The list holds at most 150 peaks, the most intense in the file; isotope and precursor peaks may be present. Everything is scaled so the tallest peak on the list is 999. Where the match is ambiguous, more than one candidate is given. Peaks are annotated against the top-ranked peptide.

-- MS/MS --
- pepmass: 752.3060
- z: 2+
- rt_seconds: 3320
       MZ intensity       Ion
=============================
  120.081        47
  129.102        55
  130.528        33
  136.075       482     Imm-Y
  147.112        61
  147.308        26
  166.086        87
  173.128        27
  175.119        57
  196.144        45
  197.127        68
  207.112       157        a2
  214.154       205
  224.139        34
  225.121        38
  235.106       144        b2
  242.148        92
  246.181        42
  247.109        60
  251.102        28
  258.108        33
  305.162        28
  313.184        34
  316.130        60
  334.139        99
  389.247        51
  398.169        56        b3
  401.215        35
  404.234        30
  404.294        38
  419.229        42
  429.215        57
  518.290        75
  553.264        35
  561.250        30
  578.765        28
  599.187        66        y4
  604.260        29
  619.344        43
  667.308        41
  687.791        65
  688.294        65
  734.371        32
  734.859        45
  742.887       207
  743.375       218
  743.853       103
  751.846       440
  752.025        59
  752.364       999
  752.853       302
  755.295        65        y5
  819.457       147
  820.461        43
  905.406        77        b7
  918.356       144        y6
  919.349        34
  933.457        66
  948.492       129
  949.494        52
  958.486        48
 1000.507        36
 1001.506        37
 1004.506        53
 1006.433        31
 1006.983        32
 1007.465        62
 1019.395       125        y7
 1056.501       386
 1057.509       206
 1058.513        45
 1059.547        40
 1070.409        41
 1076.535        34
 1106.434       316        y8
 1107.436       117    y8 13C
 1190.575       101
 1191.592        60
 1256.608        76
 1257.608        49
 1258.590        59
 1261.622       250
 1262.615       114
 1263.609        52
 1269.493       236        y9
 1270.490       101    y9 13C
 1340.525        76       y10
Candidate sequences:
1) YAYSTYRPC[Carbamidomethyl]C[Carbamidomethyl]Y (99%)
Modifications: carbamidomethylation on C9 and carbamidomethylation on C10; Formula: C67H90N16O20S2; Calculated mass: 1502.5959 Da; Share of listed intensity explained: 25%; Backbone bonds with an ion: 7 of 10; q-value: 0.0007; From protein: Keratin associated protein 22-2 (Krtap22-2, J3QNX6); Precursor neutral mass: 1502.597 Da; Order not fixed by the main ion series: P8-Y11

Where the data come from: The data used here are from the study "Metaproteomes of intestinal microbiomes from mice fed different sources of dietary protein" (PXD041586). Sample details: strain: C57BL/6J; material: feces; treatment: 20% casein protein diet. Protease used: trypsin. How were the spectra acquired? On Q Exactive HF, using HCD.